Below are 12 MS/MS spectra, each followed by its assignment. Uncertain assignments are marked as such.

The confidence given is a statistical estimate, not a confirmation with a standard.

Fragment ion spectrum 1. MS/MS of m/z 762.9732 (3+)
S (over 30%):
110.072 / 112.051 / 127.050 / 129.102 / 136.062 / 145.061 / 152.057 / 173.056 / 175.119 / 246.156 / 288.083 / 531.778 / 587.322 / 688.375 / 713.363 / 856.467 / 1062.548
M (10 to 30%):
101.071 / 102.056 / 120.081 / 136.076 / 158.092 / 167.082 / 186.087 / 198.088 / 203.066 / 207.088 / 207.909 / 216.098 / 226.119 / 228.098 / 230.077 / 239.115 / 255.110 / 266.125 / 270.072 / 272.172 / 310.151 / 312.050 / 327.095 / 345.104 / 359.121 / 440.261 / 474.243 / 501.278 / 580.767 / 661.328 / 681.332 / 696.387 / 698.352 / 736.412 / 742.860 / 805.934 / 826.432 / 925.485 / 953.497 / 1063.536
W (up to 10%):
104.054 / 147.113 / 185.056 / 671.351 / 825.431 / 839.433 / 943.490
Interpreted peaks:
101.07  immonium Q
104.05  immonium M
110.07  immonium H
136.08  immonium Y
145.06  a2
158.09  y1-NH3
173.06  b2
175.12  y1
185.06  int DS-H2O
186.09  int NA
203.07  int DS
230.08  int GDG
246.16  y2
266.13  int QH
270.07  b3-H2O
288.08  b3
327.10  b4-H2O
345.10  b4
474.24  y4
531.78  y10-H3PO4 2+
580.77  y10 2+
587.32  y5
661.33  y12-H3PO4 2+
671.35  y6-NH3
688.38  y6
742.86  y13-H3PO4 2+
839.43  y8-NH3
856.47  y8
925.49  y9-H3PO4
1062.55  y10-H3PO4
Plausible peptides:
  DGDGDSSAYMQHS(+79.97)PATLNNAR, probability 0.99

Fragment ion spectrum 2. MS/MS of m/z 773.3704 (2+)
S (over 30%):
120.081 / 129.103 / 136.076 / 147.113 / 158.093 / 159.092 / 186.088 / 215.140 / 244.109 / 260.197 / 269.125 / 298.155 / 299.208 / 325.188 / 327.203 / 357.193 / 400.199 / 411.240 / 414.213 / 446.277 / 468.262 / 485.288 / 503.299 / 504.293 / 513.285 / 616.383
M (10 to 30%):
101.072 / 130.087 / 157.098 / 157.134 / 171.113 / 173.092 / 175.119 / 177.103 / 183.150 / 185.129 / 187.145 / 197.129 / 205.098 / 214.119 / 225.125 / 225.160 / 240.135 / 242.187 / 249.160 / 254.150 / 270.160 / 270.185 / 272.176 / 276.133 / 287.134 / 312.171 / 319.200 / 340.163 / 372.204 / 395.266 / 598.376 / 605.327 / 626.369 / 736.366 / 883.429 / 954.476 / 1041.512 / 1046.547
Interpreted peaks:
101.07  immonium Q
120.08  immonium F
129.10  y1-H2O
130.09  y1-NH3
147.11  y1
158.09  a2
186.09  b2
269.13  b3-H2O
287.13  b3
319.20  y3
340.16  b4-H2O
605.33  y6
736.37  y7
883.43  y8
954.48  y9
1041.51  y10
Plausible peptides:
  NATAFSAFMTGQTAK, probability 0.99

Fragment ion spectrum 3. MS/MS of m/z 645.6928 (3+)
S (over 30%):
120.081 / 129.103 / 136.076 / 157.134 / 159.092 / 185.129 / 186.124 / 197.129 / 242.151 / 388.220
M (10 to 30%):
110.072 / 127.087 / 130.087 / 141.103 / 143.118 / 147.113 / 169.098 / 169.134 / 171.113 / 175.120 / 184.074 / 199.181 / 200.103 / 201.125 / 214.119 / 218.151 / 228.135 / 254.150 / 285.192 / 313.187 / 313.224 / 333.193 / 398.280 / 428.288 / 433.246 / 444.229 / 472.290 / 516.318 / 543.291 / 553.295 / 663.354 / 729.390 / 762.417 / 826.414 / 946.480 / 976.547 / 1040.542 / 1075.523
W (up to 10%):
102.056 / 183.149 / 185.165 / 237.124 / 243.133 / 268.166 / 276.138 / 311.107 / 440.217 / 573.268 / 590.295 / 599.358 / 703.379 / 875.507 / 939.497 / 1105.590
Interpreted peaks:
102.06  immonium E
129.10  y1-H2O
130.09  y1-NH3
136.08  immonium Y
147.11  y1
157.13  a2
185.13  b2
200.10  int AAG
228.14  int LGG
242.15  int AGI
285.19  a4
313.19  b4
388.22  y4
516.32  y5
663.35  y6
762.42  y7-CH4SO
826.41  y7
939.50  y8
976.55  y9-CH4SO
1040.54  y9
1105.59  y10-CH4SO
Plausible peptides:
  LAAGILGGLETIYM(+15.99)KPGSK, probability 0.99

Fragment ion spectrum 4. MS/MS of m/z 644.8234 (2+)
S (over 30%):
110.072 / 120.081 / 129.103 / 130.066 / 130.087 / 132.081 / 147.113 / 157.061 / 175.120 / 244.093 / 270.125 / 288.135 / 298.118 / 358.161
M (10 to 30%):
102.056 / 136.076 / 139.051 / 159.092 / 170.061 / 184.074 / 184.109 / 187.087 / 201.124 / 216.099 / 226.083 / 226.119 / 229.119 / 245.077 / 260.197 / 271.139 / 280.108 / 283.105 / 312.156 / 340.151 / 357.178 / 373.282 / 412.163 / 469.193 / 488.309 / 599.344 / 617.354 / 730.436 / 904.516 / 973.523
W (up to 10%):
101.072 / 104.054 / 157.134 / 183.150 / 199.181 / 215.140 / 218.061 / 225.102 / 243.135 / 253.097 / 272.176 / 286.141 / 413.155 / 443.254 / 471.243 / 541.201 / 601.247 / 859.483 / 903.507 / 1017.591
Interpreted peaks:
102.06  a1
129.10  y1-H2O
130.09  y1-NH3
147.11  y1
159.09  immonium W
260.20  y2
288.14  a2
298.12  b2-H2O
340.15  int LED-H2O
357.18  int NEL
358.16  int LED
373.28  y3
412.16  b3-H2O
471.24  int LEDL
488.31  y4
541.20  b4-H2O
599.34  y5-H2O
617.35  y5
730.44  y6
859.48  y7
973.52  y8
Plausible peptides:
  EWNELEDLLK, probability 0.99

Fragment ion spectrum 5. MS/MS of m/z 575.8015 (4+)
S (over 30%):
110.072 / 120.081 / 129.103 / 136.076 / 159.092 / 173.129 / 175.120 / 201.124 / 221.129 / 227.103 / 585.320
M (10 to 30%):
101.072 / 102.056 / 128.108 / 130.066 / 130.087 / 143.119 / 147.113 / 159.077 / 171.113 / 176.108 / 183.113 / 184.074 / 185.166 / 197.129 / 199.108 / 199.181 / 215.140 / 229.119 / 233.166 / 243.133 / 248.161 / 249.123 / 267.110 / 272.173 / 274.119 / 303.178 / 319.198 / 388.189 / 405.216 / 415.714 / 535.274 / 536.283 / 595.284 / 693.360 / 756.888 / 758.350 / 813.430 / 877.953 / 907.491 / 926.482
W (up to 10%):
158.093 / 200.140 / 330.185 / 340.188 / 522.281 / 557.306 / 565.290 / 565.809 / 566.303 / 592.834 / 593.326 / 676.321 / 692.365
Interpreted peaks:
102.06  immonium E
110.07  immonium H
120.08  immonium F
129.10  y1-H2O
130.09  y1-NH3
147.11  y1
173.13  a2
183.11  b2-H2O
201.12  b2
248.16  y2
319.20  y3
330.19  b3-H2O
340.19  int PEI
522.28  int IRDH
535.27  y5
585.32  y10 2+
692.37  y12 2+
756.89  y13 2+
813.43  y14 2+
877.95  y15 2+
926.48  y16 2+
Plausible peptides:
  VTFTPEIEVDIRDHITDATK, probability 0.99

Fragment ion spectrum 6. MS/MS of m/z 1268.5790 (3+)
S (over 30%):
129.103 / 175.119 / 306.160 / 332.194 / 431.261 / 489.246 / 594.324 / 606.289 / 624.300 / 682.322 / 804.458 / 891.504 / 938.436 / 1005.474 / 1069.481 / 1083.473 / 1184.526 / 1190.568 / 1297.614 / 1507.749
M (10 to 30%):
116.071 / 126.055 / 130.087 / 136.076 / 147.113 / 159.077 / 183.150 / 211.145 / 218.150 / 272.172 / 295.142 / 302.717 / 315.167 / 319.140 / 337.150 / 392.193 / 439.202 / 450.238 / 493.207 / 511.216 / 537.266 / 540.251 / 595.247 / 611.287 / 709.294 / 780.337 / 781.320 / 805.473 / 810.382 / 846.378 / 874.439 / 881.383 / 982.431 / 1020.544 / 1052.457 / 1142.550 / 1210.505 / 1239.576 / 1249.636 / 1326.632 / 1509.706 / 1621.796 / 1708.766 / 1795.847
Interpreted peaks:
129.10  y1-H2O
130.09  y1-NH3
136.08  immonium Y
147.11  y1
159.08  b2
218.15  y2
315.17  y3-NH3
332.19  y3
431.26  y4
439.20  int M(+15.99)PPP
594.32  y5
804.46  y7
891.50  y8
1020.54  y9
1190.57  y23-H3PO4 2+
1239.58  y23 2+
1326.63  b13
Plausible peptides:
  SAVPPPMTAAQQM(+15.99)PPPQS(+79.97)PEMASGAVEESPLYVNAK, probability 0.40
  SAVPPPM(+15.99)TAAQQMPPPQSPEMAS(+79.97)GAVEESPLYVNAK, probability 0.25
  SAVPPPM(+15.99)TAAQQMPPPQS(+79.97)PEMASGAVEESPLYVNAK, probability 0.25

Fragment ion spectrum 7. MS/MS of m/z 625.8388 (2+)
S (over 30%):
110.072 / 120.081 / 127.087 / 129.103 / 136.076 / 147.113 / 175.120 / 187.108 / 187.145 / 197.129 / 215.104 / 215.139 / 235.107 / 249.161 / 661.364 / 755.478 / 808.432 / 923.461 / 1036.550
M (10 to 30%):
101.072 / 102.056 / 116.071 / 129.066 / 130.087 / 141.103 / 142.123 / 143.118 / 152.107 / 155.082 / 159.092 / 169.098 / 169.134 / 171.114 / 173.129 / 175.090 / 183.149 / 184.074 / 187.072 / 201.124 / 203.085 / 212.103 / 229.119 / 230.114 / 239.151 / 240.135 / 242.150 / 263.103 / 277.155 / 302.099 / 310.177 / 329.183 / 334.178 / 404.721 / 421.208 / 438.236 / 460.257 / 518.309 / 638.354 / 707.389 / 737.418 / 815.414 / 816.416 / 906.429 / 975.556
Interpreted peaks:
101.07  immonium Q
129.10  y1-H2O
130.09  y1-NH3
136.08  immonium Y
147.11  y1
187.11  a2
215.10  b2
302.10  int DAD
310.18  y2
329.18  int SLQ
421.21  y3-NH3
438.24  y3
638.35  y5
737.42  y6
Plausible peptides:
  VDADLVSLQYK, probability 0.90

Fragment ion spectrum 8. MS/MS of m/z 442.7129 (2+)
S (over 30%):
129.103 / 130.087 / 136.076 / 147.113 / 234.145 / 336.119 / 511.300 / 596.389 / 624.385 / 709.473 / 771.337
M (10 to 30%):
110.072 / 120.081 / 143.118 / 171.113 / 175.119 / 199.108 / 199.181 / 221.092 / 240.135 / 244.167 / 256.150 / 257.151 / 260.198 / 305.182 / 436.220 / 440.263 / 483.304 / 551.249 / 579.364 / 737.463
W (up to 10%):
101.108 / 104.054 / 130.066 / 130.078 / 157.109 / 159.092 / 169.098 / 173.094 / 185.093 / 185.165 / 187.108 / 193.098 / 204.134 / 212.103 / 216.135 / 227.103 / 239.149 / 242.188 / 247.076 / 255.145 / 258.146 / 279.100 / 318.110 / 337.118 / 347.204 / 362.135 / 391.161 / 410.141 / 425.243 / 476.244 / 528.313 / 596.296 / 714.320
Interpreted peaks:
101.11  immonium K
104.05  immonium M
129.10  y1-H2O
130.09  y1-NH3
136.08  immonium Y
143.12  a2
147.11  y1
171.11  b2
216.14  y2-H2O
234.15  y2
305.18  y3
318.11  int DMA
336.12  int GYD
410.14  int YDM
436.22  y4
551.25  y5
714.32  y6
771.34  y7
Plausible peptides:
  IGYDMASK, probability 0.99

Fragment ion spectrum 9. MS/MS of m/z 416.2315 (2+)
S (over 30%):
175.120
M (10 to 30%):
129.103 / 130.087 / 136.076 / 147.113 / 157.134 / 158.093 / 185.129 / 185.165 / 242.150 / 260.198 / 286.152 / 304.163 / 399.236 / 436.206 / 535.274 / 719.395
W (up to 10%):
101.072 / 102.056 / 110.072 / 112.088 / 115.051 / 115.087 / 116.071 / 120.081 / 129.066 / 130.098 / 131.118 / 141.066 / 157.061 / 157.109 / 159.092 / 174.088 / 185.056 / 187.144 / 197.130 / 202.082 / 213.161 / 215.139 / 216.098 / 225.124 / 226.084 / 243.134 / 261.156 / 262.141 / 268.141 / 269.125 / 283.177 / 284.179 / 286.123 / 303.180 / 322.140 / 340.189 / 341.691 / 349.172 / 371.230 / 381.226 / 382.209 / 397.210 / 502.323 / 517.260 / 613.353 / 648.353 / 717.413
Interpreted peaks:
101.07  immonium Q
102.06  immonium E
129.10  y1-H2O
130.09  y1-NH3
147.11  y1
174.09  a2
185.06  b2-NH3
202.08  b2
260.20  y2
371.23  y3-H2O
502.32  y4
613.35  y5-NH3
717.41  y6
Plausible peptides:
  NSQLEIK, probability 0.90

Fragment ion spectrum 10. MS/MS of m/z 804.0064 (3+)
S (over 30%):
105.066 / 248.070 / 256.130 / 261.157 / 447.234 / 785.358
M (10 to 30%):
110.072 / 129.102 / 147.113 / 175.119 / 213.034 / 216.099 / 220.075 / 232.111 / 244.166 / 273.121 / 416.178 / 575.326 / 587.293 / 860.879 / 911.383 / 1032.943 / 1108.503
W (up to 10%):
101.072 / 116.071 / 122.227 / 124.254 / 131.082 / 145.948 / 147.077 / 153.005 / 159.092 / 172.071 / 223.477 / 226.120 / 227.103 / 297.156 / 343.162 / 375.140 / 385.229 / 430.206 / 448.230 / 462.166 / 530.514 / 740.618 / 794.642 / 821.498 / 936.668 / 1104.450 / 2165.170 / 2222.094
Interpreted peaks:
101.07  immonium Q
110.07  immonium H
129.10  y1-H2O
131.08  y3 2+
147.11  y1
159.09  immonium W
220.08  a2
248.07  b2
261.16  y3
273.12  int TGN
343.16  int VDQ
430.21  y4-NH3
447.23  y4
462.17  b4
575.33  y5
Plausible peptides:
  SC(+57.02)VDQTGNC(+57.02)SGHGTC(+57.02)VDKWGGK, probability 0.90

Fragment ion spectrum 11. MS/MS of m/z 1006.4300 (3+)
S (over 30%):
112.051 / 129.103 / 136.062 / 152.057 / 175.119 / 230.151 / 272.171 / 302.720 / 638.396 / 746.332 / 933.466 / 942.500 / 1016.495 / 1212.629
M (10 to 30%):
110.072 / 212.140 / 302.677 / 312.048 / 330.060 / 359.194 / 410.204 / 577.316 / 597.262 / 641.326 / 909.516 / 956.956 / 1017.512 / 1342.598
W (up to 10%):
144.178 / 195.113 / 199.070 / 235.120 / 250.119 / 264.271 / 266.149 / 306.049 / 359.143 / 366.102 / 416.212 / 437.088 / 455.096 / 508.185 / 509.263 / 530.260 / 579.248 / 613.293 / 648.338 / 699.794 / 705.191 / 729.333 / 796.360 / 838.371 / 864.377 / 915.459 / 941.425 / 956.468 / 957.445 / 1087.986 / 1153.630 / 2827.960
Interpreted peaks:
110.07  immonium H
175.12  y1
212.14  b2-H2O
230.15  b2
359.19  b3
416.21  b4
530.26  b5
597.26  int PSSTSH
613.29  b6-H2O
648.34  y6
746.33  b7
915.46  y9-H2O
933.47  y9
1016.50  y10-H3PO4
1212.63  y12-H3PO4
1342.60  b13
Plausible peptides:
  TKEGNTDPSSTSHPTS(+79.97)PVT(+79.97)PTSASSLDR, probability 0.75
  TKEGNTDPSSTSHPT(+79.97)SPVT(+79.97)PTSASSLDR, probability 0.15

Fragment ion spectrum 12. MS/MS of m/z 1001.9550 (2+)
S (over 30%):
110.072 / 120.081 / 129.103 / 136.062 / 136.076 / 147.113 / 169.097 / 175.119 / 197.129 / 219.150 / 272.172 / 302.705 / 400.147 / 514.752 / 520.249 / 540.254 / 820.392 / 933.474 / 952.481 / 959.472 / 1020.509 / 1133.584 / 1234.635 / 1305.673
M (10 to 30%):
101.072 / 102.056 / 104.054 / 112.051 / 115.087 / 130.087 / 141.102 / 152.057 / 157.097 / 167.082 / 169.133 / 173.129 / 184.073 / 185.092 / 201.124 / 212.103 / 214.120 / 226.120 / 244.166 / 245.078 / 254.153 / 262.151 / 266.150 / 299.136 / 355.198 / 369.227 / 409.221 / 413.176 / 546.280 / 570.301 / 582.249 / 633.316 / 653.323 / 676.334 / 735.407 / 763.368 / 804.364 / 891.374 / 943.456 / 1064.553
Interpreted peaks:
175.12  y1
214.12  int GVG
400.15  b5-H3PO4
520.25  y6
676.33  y8
763.37  y9
820.39  y10
933.47  y11
1020.51  y12
1133.58  y13
1234.64  y14
1305.67  y15
Plausible peptides:
  S(+79.97)DSGASLATLSLGSGVGSGSGR, probability 0.50
  SDSGAS(+79.97)LATLSLGSGVGSGSGR, probability 0.25
  SDS(+79.97)GASLATLSLGSGVGSGSGR, probability 0.20

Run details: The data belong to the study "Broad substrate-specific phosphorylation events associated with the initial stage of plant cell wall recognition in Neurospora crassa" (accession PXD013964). Sample origin: Neurospora crassa. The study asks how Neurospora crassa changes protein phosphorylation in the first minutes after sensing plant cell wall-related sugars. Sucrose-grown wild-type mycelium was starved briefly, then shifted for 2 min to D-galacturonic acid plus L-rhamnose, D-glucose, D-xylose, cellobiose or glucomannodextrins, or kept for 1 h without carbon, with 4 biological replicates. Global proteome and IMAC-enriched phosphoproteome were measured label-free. Digestion was done with trypsin. MS/MS acquired on Q Exactive.